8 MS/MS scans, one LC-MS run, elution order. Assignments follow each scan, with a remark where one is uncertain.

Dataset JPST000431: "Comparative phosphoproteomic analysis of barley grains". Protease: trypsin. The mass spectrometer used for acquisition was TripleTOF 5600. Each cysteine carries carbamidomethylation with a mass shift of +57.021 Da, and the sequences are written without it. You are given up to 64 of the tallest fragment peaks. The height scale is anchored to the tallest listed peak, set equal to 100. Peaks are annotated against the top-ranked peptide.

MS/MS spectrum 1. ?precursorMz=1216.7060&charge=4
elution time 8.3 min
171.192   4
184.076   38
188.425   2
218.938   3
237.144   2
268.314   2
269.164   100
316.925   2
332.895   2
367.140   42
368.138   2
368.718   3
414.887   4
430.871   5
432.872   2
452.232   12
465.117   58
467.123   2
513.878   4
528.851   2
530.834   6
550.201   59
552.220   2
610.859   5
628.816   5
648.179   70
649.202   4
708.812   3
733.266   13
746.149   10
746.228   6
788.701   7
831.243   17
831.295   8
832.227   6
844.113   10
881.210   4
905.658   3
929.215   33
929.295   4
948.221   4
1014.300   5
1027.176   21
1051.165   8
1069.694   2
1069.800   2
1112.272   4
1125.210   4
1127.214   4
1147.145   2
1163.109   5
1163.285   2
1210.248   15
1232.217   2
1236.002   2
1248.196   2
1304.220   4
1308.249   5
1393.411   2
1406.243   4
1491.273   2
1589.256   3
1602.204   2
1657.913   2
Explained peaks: nothing assigned
Likeliest peptide: no reliable match

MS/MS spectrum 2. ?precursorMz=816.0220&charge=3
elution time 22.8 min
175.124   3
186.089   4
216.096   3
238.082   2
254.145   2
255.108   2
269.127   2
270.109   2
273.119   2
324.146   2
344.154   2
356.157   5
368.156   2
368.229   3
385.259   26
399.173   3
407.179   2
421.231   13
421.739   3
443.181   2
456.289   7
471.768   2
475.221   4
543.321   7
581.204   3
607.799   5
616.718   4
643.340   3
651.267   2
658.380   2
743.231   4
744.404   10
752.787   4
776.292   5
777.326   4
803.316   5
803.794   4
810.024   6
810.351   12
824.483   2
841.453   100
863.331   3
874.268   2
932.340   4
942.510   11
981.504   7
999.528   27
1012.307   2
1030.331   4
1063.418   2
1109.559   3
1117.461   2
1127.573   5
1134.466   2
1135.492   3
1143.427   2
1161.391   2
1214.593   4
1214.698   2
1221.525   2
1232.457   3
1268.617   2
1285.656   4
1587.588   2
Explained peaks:
385.259  y3
456.289  y4
543.321  y5
744.404  y7
841.453  y8
421.231  y8++
942.510  y9
999.528  y10
1127.573  y11
1214.593  y12
607.799  y12++
1285.656  y13
643.340  y13++
186.089  b2
273.119  b3
743.231  b7
874.268  b8
1161.391  b11
1232.457  b12
368.229  y3-NH3
981.504  y10-H2O
1109.559  y11-H2O
1268.617  y13-NH3
255.108  b3-H2O
356.157  b4-H2O
443.181  b5-H2O
776.292  b8-H3PO4
863.331  b9-H3PO4
1030.331  b10-H2O
1063.418  b11-H3PO4
1134.466  b12-H3PO4
1221.525  b13-H3PO4
1587.588  b16-H2O
810.024  p-H2O+++
810.351  p-NH3+++
Likeliest peptide: NASTSS[Phospho]DMSSLASQGTPSNSAPLR (30%); NAST[Phospho]SSDMSSLASQGTPSNSAPLR (30%); NASTS[Phospho]SDMSSLASQGTPSNSAPLR (25%); NAS[Phospho]TSSDMSSLASQGTPSNSAPLR (10%)
The site of the modification is ambiguous.

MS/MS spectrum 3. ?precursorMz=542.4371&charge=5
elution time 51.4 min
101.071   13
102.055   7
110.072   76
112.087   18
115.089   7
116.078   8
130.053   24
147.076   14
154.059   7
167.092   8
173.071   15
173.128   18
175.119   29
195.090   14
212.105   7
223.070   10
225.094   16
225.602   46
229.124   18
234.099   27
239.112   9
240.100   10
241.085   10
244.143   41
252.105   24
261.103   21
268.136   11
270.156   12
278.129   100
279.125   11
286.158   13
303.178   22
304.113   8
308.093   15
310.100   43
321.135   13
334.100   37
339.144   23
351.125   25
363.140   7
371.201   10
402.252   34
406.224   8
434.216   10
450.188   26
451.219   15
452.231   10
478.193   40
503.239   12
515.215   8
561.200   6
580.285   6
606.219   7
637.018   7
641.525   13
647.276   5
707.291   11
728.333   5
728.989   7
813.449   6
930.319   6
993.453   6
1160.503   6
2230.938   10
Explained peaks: nothing assigned
Likeliest peptide: unidentified

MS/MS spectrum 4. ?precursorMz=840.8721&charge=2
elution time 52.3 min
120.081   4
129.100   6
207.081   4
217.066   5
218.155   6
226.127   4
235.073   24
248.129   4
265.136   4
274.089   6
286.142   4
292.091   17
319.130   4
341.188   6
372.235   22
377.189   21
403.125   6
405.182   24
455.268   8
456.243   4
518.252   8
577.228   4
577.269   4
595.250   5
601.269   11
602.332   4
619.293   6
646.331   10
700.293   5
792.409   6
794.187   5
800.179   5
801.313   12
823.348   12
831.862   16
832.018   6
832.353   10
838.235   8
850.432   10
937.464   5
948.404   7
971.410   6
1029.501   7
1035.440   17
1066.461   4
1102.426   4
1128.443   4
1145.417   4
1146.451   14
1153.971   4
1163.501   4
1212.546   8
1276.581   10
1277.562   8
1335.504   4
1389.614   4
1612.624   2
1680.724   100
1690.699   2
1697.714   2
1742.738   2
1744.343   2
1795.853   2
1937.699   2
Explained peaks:
372.235  y3
700.293  y5
801.313  y6
948.404  y7
1035.440  y8
1163.501  y9
1276.581  y10
235.073  b2
292.091  b3
405.182  b4
646.331  b6
455.268  y4-H3PO4
850.432  y7-H3PO4
937.464  y8-H3PO4
1146.451  y9-NH3
217.066  b2-H2O
274.089  b3-H2O
341.188  b4-CH4SO
207.081  a2
377.189  a4
831.862  p-H2O++
832.353  p-NH3++
120.081  imm F
Likeliest peptide: M[Oxidation]SGLLQSFTM[Oxidation]T[Phospho]PQK (98%)
Modifications: oxidation on M1, oxidation on M10 and phosphorylation on T11
Calculated monoisotopic mass: 1679.7300 Da

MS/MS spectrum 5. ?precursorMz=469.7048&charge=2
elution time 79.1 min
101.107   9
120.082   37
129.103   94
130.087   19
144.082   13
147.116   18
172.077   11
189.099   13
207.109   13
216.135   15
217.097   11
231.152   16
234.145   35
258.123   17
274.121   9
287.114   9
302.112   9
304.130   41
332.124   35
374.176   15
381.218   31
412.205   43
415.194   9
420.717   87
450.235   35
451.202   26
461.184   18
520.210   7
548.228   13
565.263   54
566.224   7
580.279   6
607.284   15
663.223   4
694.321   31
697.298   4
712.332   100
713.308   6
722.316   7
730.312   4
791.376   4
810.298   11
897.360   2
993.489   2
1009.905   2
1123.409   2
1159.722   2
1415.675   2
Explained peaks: nothing assigned
Likeliest peptide: unknown

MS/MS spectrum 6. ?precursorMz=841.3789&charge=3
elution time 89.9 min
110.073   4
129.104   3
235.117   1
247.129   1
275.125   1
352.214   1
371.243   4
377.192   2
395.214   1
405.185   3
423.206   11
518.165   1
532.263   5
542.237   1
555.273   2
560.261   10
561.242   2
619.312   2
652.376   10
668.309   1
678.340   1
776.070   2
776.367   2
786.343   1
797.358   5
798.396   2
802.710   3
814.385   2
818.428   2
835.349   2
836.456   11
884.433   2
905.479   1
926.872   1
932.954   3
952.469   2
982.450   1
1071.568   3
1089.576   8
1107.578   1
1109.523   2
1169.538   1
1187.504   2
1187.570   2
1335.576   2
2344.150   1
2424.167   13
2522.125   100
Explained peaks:
371.243  y3
652.376  y6
836.456  y8
814.385  y16++
1169.538  y22++
423.206  b4
560.261  b5
1335.576  b13
905.479  y9-H3PO4
1089.576  y11-H3PO4
884.433  y18-H3PO4++
932.954  y19-H3PO4++
405.185  b4-H2O
542.237  b5-H2O
797.358  b8-H3PO4
1109.523  b12-H3PO4
619.312  b13-H3PO4++
926.872  b18-H2O++
532.263  a5
2522.125  p
110.073  imm H
Likeliest peptide: [Acetyl]-AATHHPAS[Phospho]PTGGKPSS[Phospho]PSPPSPVR (80%); [Acetyl]-AATHHPAS[Phospho]PTGGKPS[Phospho]SPSPPSPVR (5%)
The site of the modification is ambiguous.

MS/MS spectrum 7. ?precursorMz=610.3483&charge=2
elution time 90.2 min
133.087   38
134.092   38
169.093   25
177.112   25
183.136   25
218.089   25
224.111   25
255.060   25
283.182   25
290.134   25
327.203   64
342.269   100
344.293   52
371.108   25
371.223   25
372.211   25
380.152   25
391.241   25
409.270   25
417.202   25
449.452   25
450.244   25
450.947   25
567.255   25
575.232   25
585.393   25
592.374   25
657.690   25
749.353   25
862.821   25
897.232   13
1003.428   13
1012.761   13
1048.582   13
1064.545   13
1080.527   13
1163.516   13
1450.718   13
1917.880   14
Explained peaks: nothing assigned
Likeliest peptide: unidentified

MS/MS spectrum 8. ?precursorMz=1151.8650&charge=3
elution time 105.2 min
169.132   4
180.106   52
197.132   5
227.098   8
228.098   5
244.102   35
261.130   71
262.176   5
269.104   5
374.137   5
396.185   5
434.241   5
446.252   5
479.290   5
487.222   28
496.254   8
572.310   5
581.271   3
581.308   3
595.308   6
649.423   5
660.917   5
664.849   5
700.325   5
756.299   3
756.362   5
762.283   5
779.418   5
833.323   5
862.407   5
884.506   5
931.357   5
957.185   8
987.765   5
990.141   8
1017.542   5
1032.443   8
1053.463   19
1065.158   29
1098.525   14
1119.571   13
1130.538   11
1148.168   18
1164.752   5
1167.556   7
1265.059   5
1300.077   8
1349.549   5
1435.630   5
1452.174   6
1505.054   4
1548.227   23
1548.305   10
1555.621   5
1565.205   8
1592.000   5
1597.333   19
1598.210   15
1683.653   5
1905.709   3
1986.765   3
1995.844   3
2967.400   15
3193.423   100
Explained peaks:
446.252  y4
931.357  y8
1555.621  y13
1300.077  y22++
2967.400  y26
3193.423  y28
1065.158  y28+++
261.130  b2
487.222  b4
756.362  b7
572.310  y6-H3PO4
1548.227  y28-H3PO4++
1130.538  p-CH4SO+++
374.137  internal M[Oxidation]PE
595.308  internal PEPTAV
Likeliest peptide: LM[Oxidation]PEPTAVALLYAQQQQQLMHDNM[Oxidation]GS[Phospho]GIEK (75%); LM[Oxidation]PEPTAVALLYAQQQQQLM[Oxidation]HDNMGS[Phospho]GIEK (10%)
The site of the modification is ambiguous.